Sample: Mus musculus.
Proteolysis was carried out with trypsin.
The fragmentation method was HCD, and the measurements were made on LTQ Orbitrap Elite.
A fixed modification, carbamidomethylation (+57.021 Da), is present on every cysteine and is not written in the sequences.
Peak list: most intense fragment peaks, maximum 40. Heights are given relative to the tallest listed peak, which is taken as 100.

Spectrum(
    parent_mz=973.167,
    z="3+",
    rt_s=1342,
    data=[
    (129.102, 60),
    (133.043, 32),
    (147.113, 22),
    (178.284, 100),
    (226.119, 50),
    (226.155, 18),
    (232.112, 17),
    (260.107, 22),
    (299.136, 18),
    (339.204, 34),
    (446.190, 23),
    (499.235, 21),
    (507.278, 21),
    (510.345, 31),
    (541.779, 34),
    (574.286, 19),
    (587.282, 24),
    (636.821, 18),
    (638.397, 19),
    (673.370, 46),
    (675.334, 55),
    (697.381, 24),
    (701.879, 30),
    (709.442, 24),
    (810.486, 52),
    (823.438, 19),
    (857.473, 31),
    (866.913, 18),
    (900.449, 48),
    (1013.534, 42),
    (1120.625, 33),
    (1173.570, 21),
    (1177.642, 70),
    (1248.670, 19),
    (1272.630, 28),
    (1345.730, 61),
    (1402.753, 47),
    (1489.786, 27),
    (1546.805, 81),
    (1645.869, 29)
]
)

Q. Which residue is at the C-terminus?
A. Lysine (K)

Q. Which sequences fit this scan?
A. STQEKTPQICVVGSGPAGFYTAQHLLK
Probability: 99%

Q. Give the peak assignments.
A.
| m/z | ion |
|---|---|
| 129.102 | y1-H2O |
| 133.043 | imm(C(cam)) |
| 147.113 | y1 |
| 226.119 | PQ internal |
| 232.112 | CV-CO internal |
| 260.107 | CV internal |
| 299.136 | b3-H2O |
| 339.204 | PQI internal |
| 446.190 | b4 |
| 499.235 | PQIC internal |
| 510.345 | y4 |
| 574.286 | b5 |
| 587.282 | b10²⁺ |
| 636.821 | b11²⁺ |
| 638.397 | y5 |
| 673.370 | y12²⁺ |
| 675.334 | b6 |
| 701.879 | y13²⁺ |
| 709.442 | y6 |
| 810.486 | y7 |
| 823.438 | y16²⁺ |
| 900.449 | b8 |
| 1013.534 | b9 |
| 1120.625 | y9 |
| 1173.570 | b10 |
| 1177.642 | y10 |
| 1248.670 | y11 |
| 1272.630 | b11 |
| 1345.730 | y12 |
| 1402.753 | y13 |
| 1489.786 | y14 |
| 1546.805 | y15 |
| 1645.869 | y16 |

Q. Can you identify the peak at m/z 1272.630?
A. At m/z 1272.630: b11, corresponding to the first 11 residues (STQEKTPQICV), charge 1+.

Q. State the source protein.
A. NADPH:adrenodoxin oxidoreductase, mitochondrial (Fdxr, Q61578), residues 35 to 61.